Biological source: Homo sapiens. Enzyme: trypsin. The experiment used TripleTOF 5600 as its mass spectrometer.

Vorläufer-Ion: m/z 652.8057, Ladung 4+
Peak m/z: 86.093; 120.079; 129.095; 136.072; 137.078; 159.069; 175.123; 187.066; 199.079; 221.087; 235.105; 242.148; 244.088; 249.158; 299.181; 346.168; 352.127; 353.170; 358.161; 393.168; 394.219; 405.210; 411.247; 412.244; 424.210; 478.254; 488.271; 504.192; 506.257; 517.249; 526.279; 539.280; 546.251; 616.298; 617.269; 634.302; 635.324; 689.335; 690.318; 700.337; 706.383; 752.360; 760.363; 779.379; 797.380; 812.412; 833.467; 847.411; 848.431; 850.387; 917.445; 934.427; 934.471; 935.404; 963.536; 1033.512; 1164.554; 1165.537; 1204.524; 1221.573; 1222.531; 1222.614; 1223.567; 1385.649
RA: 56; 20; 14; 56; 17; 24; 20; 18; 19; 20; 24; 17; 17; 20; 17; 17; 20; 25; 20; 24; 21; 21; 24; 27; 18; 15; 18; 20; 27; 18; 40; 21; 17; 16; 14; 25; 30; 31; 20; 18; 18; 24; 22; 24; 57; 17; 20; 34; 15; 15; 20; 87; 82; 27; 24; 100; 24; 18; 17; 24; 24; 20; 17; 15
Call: YTQLQYIGEGAYGMVSSAYDHVR
How sure: near certain, 99%
Not ruled out: -
PTMs: none; Elemental formula: C116H170N30O37S; Theoretical neutral mass: 2607.2064 Da; Precursor error: -4.9 ppm; Bonds covered: 11 of 22; Precursor neutral mass: 2607.194 Da
Peak annotations:
m/z 411.247: y3
m/z 526.279: y4
m/z 689.335: y5
m/z 760.363: y6
m/z 847.411: y7
m/z 424.210: y7^2
m/z 934.427: y8
m/z 1033.512: y9
m/z 517.249: y9^2
m/z 1164.554: y10
m/z 1221.573: y11
m/z 506.257: b4
m/z 797.380: b6
m/z 394.219: y3-NH3
m/z 1204.524: y11-NH3
m/z 616.298: b5-H2O
m/z 779.379: b6-H2O